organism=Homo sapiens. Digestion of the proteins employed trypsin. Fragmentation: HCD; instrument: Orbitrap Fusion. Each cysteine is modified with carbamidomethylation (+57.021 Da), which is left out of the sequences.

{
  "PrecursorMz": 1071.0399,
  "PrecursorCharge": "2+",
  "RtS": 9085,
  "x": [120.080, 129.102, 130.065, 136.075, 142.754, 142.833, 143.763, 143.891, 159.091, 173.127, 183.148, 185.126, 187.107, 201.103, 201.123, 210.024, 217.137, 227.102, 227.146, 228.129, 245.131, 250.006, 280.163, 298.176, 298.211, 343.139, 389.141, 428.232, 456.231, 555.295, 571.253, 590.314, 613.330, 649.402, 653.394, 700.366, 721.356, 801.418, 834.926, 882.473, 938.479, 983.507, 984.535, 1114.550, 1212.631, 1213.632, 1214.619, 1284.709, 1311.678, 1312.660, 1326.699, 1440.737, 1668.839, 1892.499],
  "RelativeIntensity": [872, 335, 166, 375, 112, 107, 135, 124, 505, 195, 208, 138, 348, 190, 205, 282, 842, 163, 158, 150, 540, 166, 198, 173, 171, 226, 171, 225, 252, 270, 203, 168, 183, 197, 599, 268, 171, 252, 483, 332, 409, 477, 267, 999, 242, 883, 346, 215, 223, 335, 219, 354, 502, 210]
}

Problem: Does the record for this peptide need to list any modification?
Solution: Yes, the peptide is modified: a heavy SILAC label on R20.

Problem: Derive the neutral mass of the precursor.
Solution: Multiplying (m/z − 1.00728) by 2 gives a neutral mass of 2140.065 Da.

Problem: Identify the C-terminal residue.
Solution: Arginine (R).

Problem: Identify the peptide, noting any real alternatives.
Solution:
1) MLLDPMGGIVMTNDGNAILR(+10.01) - 0.99

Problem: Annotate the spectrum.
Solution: 185.126 (y1+) | 217.137 (a2+) | 245.131 (b2+) | 298.211 (y2+) | 343.139 (internal-PMGG) | 555.295 (internal-PMGGIV) | 653.394 (y6+) | 834.926 (y16++) | 882.473 (y8+) | 983.507 (y9+) | 1114.550 (y10+) | 1213.632 (y11+) | 1326.699 (y12+) | 1440.737 (y14+) | 1668.839 (y16+)